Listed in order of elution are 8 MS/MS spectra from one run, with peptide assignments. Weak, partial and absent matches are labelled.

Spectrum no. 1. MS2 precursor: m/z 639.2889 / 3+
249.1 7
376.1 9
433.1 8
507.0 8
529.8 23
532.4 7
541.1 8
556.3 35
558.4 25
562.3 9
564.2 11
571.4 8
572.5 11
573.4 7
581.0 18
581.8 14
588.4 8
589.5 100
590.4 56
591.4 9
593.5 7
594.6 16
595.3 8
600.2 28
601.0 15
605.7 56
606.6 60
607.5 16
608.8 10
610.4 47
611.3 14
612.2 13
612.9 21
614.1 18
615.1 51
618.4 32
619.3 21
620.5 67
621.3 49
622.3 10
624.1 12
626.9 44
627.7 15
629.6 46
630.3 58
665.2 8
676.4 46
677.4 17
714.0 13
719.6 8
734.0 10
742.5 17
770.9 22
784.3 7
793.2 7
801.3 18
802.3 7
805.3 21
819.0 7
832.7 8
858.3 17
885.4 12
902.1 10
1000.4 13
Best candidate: HPS[Phospho]SQLAGPGVEGGEGTQK (50%); or HPSS[Phospho]QLAGPGVEGGEGTQK (50%)
Explained peaks (top candidate): 376.1 -> y3 | 433.1 -> y4 | 529.8 -> y11^2+ | 556.3 -> b11^2+ | 558.4 -> y12^2+ | 562.3 -> y5 | 600.2 -> b5-17 or b13-98^2+ | 606.6 -> p-98^3+ | 676.4 -> y7 | 677.4 -> y7 M+1 | 742.5 -> b15^2+ | 770.9 -> b16^2+ | 784.3 -> b7-17 | 801.3 -> b7 | 802.3 -> b7 M+1 | 805.3 -> y8 | 858.3 -> b8 | 885.4 -> b18^2+

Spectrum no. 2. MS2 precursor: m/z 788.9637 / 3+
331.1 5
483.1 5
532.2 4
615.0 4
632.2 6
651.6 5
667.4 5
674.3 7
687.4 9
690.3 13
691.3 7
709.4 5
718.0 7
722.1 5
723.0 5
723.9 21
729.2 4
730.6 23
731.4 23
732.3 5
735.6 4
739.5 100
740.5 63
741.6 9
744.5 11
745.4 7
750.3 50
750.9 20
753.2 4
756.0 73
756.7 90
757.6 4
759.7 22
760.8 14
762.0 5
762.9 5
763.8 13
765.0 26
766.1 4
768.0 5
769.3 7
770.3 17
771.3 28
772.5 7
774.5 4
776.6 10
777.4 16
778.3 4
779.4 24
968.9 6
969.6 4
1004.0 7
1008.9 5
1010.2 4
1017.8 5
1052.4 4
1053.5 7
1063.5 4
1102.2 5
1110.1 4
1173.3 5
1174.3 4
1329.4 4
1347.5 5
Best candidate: NHPGSDTS[Phospho]PEAEAS[Phospho]S[Phospho]GGGGVALK (80%); or NHPGS[Phospho]DTSPEAEAS[Phospho]S[Phospho]GGGGVALK (15%)
Explained peaks (top candidate): 532.2 -> y11^2+ | 632.2 -> y13^2+ | 687.4 -> b13^2+ | 709.4 -> b7 | 722.1 -> b14-98^2+ | 750.9 -> y22^3+ | 756.7 -> p-98^3+ | 968.9 -> b20-98^2+ | 1017.8 -> b20^2+ | 1053.5 -> b21^2+ | 1063.5 -> y11 | 1110.1 -> b22^2+ | 1173.3 -> b11

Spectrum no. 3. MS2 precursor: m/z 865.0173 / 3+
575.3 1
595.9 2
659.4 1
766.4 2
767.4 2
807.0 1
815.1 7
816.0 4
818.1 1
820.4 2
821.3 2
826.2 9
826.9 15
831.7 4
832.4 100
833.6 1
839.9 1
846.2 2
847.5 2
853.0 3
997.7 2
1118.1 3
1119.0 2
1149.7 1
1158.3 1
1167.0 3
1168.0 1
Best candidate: no confident match

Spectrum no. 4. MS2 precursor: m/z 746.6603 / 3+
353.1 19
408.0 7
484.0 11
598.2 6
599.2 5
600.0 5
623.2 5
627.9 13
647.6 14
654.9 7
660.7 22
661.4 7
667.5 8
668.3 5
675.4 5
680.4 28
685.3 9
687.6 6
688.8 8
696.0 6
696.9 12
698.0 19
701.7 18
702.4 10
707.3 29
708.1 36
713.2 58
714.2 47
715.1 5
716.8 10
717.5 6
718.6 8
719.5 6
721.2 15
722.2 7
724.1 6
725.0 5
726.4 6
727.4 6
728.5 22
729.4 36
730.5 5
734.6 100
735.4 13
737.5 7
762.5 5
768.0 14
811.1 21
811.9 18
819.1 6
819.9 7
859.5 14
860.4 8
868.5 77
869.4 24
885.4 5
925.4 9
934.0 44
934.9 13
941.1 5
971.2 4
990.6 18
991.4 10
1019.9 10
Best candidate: EQLMNSS[Phospho]LGSGTASLRS[Phospho]NPK at M+1 (25%); or EQLMNSSLGS[Phospho]GTASLRS[Phospho]NPK at M+1 (25%); or EQLMNSSLGSGTAS[Phospho]LRS[Phospho]NPK at M+1 (15%); or EQLMNSSLGSGT[Phospho]ASLRS[Phospho]NPK at M+1 (10%)
Explained peaks (top candidate): 598.2 -> b5-18 | 627.9 -> y12^2+ | 685.3 -> b6-18 | 762.5 -> y15-98^2+ | 768.0 -> y14^2+ | 859.5 -> y16-18^2+ | 868.5 -> y16^2+ | 885.4 -> b8-98 | 934.0 -> y17^2+ | 990.6 -> y18^2+

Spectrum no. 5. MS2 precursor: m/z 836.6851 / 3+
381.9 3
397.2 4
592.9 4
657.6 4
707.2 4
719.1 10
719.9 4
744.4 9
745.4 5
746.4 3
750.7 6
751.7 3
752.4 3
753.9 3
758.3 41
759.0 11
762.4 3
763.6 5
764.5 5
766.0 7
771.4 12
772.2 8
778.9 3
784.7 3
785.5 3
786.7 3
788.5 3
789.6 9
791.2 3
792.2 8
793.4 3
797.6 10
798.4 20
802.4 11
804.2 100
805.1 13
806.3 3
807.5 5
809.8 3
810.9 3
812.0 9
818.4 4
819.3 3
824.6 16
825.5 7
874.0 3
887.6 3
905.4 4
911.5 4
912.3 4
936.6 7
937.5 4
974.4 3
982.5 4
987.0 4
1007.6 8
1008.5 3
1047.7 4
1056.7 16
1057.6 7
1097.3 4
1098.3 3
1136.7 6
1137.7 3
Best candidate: SKT[Phospho]PPSNLS[Phospho]PIEDAS[Phospho]PTEELR (35%); or S[Phospho]KTPPSNLS[Phospho]PIEDAS[Phospho]PTEELR (35%); or SKT[Phospho]PPSNLS[Phospho]PIEDASPT[Phospho]EELR (10%); or S[Phospho]KTPPSNLS[Phospho]PIEDASPT[Phospho]EELR (10%)
Explained peaks (top candidate): 397.2 -> b3 | 592.9 -> b11-98^2+ | 657.6 -> b12-98^2+ | 719.1 -> y12^2+ | 744.4 -> y6 | 745.4 -> y6 M+1 | 792.2 -> b7 | 793.4 -> b7 M+1 | 802.4 -> y13^2+ | 804.2 -> p-98^3+ | 807.5 -> b8-98 | 905.4 -> b8 | 911.5 -> y7 | 974.4 -> b9-98 | 982.5 -> y8 | 1007.6 -> y18-98^2+ | 1056.7 -> y18^2+

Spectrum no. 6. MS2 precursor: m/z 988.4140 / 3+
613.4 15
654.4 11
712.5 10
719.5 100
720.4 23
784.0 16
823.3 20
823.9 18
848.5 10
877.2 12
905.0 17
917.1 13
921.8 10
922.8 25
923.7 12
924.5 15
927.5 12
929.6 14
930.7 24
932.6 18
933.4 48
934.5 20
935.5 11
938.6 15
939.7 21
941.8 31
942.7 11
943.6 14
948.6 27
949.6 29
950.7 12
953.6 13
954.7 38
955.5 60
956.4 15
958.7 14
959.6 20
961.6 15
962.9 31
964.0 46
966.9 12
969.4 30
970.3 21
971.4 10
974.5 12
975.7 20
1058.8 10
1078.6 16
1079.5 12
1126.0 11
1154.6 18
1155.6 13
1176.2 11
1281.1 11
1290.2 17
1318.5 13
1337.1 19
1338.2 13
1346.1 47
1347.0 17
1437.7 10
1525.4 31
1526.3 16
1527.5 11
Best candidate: HSTS[Phospho]ATDEGEDGEEPGEGGNDVVDLLPR at M+1 (30%); or HS[Phospho]TSATDEGEDGEEPGEGGNDVVDLLPR at M+1 (30%); or HSTSAT[Phospho]DEGEDGEEPGEGGNDVVDLLPR at M+1 (15%); or HST[Phospho]SATDEGEDGEEPGEGGNDVVDLLPR at M+1 (15%)
Explained peaks (top candidate): 613.4 -> y5 | 712.5 -> y6 | 719.5 -> y14^2+ | 784.0 -> y15^2+ | 848.5 -> y16^2+ | 877.2 -> y17^2+ | 905.0 -> b17^2+ | 924.5 -> b18-18^2+ | 933.4 -> b18^2+ | 955.5 -> p-98^3+ | 1126.0 -> b22^2+ | 1154.6 -> y11 | 1155.6 -> y11 M+1 | 1346.1 -> b26^2+ | 1437.7 -> y14 | 1525.4 -> b14 | 1526.3 -> b14 M+1

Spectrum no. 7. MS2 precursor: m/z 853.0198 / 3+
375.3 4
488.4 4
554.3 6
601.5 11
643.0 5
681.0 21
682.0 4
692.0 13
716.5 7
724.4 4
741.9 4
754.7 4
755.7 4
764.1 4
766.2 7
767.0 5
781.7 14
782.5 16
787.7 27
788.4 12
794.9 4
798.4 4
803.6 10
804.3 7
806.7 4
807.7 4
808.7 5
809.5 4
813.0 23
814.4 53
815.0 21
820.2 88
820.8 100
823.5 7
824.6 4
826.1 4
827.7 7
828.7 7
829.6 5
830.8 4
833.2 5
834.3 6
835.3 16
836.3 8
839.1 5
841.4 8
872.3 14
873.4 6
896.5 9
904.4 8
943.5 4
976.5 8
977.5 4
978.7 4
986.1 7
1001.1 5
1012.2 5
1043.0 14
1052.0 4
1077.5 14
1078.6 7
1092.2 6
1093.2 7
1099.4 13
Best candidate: S[Phospho]RQSLNS[Phospho]PS[Phospho]PGETEMDLLVTR (45%); or SRQS[Phospho]LNS[Phospho]PS[Phospho]PGETEMDLLVTR (45%)
Explained peaks (top candidate): 375.3 -> y3 | 488.4 -> y4 | 554.3 -> b5-98 | 601.5 -> y5 | 681.0 -> y12^2+ | 692.0 -> b12-98^2+ | 716.5 -> y6 | 766.2 -> b6 | 782.5 -> b13-18^2+ | 813.0 -> y14^2+ | 820.8 -> p-98^3+ | 835.3 -> b7-98 | 836.3 -> b7-98 M+1 | 872.3 -> b15-98^2+ | 896.5 -> y15^2+ | 904.4 -> y16-98^2+ | 976.5 -> y8 | 977.5 -> y8 M+1 | 1043.0 -> b18-98^2+ | 1077.5 -> y9 | 1078.6 -> y9 M+1 | 1099.4 -> b9-98

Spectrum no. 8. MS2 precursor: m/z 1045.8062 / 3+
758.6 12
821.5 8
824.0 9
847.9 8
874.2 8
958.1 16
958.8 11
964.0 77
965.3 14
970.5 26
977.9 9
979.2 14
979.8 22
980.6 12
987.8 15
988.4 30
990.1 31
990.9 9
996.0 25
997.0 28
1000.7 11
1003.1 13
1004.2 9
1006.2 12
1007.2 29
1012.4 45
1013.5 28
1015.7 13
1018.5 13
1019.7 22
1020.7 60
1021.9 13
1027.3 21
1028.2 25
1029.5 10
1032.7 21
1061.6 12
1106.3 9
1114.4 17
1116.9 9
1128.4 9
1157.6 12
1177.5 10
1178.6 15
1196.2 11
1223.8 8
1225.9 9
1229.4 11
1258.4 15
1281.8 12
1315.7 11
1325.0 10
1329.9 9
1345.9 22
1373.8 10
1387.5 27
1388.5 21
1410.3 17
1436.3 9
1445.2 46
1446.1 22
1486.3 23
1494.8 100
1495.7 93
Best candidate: IEPFSS[Phospho]PPELPDVMKPQDSGGSANEQAVQ at M+1 (50%); or IEPFS[Phospho]SPPELPDVMKPQDSGGSANEQAVQ at M+1 (15%)
Explained peaks (top candidate): 758.6 -> y15^2+ | 824.0 -> y16^2+ | 874.2 -> b16-98^2+ or b15^2+ | 1177.5 -> b10 | 1345.9 -> b25^2+ | 1387.5 -> y14 | 1388.5 -> y14 M+1 | 1445.2 -> b27^2+ | 1494.8 -> b28^2+

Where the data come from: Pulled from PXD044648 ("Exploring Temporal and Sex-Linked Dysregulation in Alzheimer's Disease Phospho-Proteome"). Derived from Mus musculus. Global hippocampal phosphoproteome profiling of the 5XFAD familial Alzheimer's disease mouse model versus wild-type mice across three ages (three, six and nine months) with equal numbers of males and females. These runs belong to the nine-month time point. Recorded for this sample: material: hippocampus; time: 9 months of age; extract: TiO2-enriched phosphopeptides. The digestion used trypsin. Instrument: LTQ Orbitrap Elite (fragmentation by CID). Fragment masses are of low resolution, good to about 0.5 m/z.